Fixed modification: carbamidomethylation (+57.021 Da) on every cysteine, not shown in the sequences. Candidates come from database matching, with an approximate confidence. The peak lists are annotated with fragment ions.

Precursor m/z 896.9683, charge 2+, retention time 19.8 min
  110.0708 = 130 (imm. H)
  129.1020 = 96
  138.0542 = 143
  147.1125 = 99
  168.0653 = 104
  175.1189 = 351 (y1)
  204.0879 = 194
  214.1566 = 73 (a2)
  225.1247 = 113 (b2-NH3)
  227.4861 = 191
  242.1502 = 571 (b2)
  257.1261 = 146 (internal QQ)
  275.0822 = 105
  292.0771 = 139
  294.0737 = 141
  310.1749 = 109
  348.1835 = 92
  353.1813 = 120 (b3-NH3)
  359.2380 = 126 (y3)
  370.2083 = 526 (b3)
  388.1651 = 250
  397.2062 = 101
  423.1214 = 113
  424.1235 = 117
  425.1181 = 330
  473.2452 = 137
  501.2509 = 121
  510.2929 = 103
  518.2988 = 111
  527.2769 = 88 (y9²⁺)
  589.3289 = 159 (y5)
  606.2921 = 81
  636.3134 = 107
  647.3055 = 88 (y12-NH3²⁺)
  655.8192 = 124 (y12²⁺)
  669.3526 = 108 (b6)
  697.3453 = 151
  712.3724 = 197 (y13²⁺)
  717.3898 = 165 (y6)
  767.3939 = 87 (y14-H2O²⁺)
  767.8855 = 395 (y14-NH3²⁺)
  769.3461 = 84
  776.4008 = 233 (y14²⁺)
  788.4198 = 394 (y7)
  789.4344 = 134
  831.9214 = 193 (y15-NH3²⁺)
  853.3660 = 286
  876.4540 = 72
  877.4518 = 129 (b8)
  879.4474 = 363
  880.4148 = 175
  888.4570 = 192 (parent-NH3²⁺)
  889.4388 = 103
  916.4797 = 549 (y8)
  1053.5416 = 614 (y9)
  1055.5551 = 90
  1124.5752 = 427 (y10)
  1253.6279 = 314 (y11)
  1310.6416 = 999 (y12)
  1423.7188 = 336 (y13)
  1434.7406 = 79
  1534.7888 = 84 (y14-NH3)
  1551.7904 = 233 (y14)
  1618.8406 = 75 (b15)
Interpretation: LQQLGEAHQAQTEALR
Conf.: 0.99
Mods: none
Calculated monoisotopic mass: 1791.9228 Da
Mass error: -0.4 ppm
Share of listed intensity explained: 65%
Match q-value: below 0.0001

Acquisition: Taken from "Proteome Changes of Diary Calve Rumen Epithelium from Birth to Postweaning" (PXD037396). Sampled organism(s): Bos taurus. Digest: trypsin. MS2 spectra: HCD, acquired on Q Exactive HF.